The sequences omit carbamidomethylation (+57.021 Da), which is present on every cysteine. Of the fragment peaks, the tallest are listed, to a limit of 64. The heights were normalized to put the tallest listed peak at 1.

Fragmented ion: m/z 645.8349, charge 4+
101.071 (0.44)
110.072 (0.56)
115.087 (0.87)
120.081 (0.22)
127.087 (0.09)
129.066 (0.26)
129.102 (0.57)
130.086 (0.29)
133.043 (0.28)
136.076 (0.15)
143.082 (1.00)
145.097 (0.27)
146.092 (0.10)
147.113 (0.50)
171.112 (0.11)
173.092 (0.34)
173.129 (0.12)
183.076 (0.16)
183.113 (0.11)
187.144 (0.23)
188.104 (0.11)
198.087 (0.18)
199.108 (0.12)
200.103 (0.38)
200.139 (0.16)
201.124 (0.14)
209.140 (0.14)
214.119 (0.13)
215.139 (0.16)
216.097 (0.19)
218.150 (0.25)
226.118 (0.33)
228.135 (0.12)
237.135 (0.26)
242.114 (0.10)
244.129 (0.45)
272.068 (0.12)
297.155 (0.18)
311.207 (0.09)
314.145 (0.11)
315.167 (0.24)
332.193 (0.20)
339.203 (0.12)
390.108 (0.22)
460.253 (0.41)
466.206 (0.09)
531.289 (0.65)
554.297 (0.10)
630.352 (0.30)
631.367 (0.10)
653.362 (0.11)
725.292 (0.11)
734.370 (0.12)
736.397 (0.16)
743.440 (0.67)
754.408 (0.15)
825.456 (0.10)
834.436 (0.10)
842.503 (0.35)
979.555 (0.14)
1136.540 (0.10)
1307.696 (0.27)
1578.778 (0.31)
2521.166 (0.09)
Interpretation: AATLNTVTAAAQCGGDVHVLVAGANAK (99%)
Modified residues: only the fixed ones
Calculated mass: 2579.3126 Da
Error: -0.8 ppm
Share of listed intensity explained: 85%
Bond coverage: 13 of 26
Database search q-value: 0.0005
Protein: Electron transfer flavoprotein subunit alpha (fixB, Q0KDF9)
Location: 16-42
Species: Cupriavidus necator
Observed mass: 2579.310 Da
Order not fixed by the main ion series: L4-Q12, G14-V17, G23-A24
Peak labels: [(101.071, "imm Q"), (110.072, "imm H"), (115.087, "a2"), (129.066, "int AG"), (129.102, "y1-H2O"), (130.086, "y1-NH3"), (133.043, "imm C(cam)"), (143.082, "b2"), (145.097, "int AT-CO"), (147.113, "y1"), (171.112, "int VA"), (173.092, "int AT"), (187.144, "int TL-CO"), (188.104, "int NT-CO"), (198.087, "int NT-H2O"), (200.103, "int AQ"), (200.139, "y2-H2O"), (201.124, "y2-NH3"), (209.140, "int VH-CO"), (214.119, "int AAA"), (215.139, "int TL"), (216.097, "int NT"), (218.150, "y2"), (226.118, "b3-H2O"), (228.135, "int LN"), (237.135, "int VH"), (244.129, "b3"), (314.145, "int AGAN"), (315.167, "y3-NH3"), (332.193, "y3"), (339.203, "b4-H2O"), (390.108, "int CGGD"), (460.253, "y5"), (531.289, "y6"), (554.297, "b6-H2O"), (630.352, "y7"), (653.362, "b7-H2O"), (734.370, "y15^2"), (743.440, "y8"), (754.408, "b8-H2O"), (842.503, "y9"), (979.555, "y10"), (1307.696, "y14"), (1578.778, "y16-NH3")]

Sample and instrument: The analysed material came from Cupriavidus necator H16. The sample: strain: Re2058/pCB113 (derived from H16); material: promoter pull-down eluate from crude protein extract; medium: mineral salts medium with canola oil and urea; treatment: promoter DNA pull-down. Peptides were generated by digestion with trypsin. The mass spectrometer used for acquisition was Q Exactive HF. Peaks come from MaxQuant's processed lists, in which most multiply charged fragments are given as 1+.